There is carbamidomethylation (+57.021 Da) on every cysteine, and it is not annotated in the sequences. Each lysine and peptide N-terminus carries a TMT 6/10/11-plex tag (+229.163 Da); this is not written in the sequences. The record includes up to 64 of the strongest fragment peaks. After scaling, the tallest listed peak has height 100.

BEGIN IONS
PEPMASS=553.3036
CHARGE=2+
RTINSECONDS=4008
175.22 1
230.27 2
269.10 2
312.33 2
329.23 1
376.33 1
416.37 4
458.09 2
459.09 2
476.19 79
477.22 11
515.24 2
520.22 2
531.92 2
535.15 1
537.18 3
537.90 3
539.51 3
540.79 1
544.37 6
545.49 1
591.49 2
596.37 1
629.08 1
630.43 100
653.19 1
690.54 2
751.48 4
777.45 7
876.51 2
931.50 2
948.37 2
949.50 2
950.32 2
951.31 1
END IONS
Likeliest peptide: WVDFPGR
Chance of being right: 0.99
Molecular formula: C50[13C]4H77N12[15N]O12 | Calculated mass: 1104.5919 Da | Mass error: +0.7 ppm | Protein match: Mitochondrial import inner membrane translocase subunit Tim29 (Timm29, Q8BGX2) | Position in protein: 162-168 | Measured neutral mass: 1104.593 Da | Stretches of unproven order: P5-R7
Fragment assignments: 416.37 is b1+, 476.19 is y4+, 477.22 is y4+ 13C, 515.24 is b2+, 544.37 is prec-H2O++, 630.43 is b3+, 690.54 is y6+, 777.45 is b4+

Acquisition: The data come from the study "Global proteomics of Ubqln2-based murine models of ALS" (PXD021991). Species in the dataset: Homo sapiens and Mus musculus. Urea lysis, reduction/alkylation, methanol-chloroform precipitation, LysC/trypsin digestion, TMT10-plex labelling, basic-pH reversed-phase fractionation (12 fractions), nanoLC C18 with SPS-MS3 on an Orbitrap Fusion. The sample: material: hippocampus; tmt channels: Ubqln2 knockout and wild type littermates mixed; method: TMT10-plex SPS-MS3, Orbitrap Fusion; fraction: 1. The proteins underwent trypsin digestion. Fragmentation was done with CID. MS2 resolution: low (0.5 m/z tolerance).